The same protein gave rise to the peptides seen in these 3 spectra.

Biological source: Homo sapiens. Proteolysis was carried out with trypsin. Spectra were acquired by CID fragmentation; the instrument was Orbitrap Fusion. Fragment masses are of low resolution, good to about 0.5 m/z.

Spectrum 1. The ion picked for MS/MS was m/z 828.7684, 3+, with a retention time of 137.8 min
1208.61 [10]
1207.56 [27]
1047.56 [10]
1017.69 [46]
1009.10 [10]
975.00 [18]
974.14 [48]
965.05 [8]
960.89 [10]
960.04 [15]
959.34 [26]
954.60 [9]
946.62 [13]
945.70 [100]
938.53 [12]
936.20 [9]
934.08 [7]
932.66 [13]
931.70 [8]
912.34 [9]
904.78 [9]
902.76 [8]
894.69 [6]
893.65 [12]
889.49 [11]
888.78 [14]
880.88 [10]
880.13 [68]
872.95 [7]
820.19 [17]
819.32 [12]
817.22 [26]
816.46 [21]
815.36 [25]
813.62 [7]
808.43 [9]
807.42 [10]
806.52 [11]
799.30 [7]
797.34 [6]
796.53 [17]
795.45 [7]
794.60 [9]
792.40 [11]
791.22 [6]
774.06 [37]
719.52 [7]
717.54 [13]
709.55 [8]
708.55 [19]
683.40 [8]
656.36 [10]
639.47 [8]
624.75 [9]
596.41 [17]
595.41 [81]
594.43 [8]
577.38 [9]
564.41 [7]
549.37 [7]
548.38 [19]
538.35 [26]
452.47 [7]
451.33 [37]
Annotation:
y1	451.33
y2	538.35
y3	595.41
y4	708.55
y6	938.53
y9++	639.47
y10++	719.52
b3	656.36
b6	1047.56
b7	1207.56
b9++	717.54
b10++	774.06
b13++	945.70
b14++	974.14
b15++	1017.69
y3-H2O	577.38
b11-H2O++	815.36
b12-H2O++	880.13
b14-H2O++	965.05
y1 13C	452.47
y3 13C	596.41
y4 13C	709.55
b7 13C	1208.61
Best match: [TMTpro]-TSYYLDC[Carbamidomethyl]PELTEIGSK[TMTpro]
Certainty: 99%

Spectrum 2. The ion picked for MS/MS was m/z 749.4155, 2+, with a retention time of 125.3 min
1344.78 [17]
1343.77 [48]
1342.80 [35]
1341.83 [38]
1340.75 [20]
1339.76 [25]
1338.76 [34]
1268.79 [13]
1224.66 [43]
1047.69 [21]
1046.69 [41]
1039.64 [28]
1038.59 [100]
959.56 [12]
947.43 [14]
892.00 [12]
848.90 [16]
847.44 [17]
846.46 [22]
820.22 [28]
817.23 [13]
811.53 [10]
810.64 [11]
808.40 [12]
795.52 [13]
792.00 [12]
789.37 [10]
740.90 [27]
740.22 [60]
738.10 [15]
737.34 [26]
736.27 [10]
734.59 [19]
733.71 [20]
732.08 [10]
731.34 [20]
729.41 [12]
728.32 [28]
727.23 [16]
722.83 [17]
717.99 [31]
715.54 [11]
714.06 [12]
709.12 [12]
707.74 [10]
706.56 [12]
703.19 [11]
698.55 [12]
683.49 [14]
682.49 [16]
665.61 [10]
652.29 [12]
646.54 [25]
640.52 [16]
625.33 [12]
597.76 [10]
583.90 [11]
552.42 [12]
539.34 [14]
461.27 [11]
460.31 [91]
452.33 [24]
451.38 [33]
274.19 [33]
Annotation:
y2	274.19
y4	460.31
y7	789.37
y8	846.46
y9	959.56
y10	1046.69
b1	452.33
b2	539.34
b3	652.29
b5	810.64
b7	1038.59
b9	1224.66
precursor-H2O++	740.22
y4 13C	461.27
b7 13C	1039.64
y10 13C	1047.69
Best match: [TMTpro]-FSIGTIDGEVR
Certainty: 99%

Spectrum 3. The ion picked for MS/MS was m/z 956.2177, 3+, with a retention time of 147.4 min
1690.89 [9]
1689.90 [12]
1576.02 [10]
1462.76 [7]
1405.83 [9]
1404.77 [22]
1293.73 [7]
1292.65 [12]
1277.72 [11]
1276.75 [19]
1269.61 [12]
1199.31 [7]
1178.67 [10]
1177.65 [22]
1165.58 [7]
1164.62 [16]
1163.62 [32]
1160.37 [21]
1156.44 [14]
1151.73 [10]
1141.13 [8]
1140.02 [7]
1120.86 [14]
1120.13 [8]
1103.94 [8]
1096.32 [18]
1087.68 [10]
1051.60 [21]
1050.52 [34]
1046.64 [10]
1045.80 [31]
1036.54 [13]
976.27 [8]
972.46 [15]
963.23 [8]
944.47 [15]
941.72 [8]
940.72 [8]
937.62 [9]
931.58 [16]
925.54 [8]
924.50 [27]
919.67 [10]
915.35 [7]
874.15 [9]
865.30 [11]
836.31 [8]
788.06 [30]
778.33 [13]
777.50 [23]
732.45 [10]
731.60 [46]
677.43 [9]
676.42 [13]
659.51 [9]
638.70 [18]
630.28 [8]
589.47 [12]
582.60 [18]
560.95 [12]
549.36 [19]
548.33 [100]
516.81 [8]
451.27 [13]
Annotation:
y1	451.27
y2	548.33
y3	676.42
y4	777.50
y5	924.50
y7++	560.95
y8	1177.65
y8++	589.47
y9	1292.65
y11	1462.76
b6	937.62
b7	1050.52
b8	1163.62
b9	1276.75
b10	1404.77
b11++	731.60
b12++	788.06
b13	1689.90
b14++	874.15
b17++	1045.80
b18++	1096.32
b19++	1160.37
b16-H2O++	963.23
b17-H2O++	1036.54
b5 or b13-H2O++	836.31
y2 13C	549.36
y4 13C	778.33
y5 13C	925.54
b7 13C	1051.60
b8 13C	1164.62
y8 13C	1178.67
b9 13C	1277.72
y9 13C	1293.73
b13 13C	1690.89
Best match: [TMTpro]-STTELTIILQGLDGPVFTQPK[TMTpro]
Certainty: 99%

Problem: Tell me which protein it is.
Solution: Protocadherin Fat 4 (FAT4, Q6V0I7).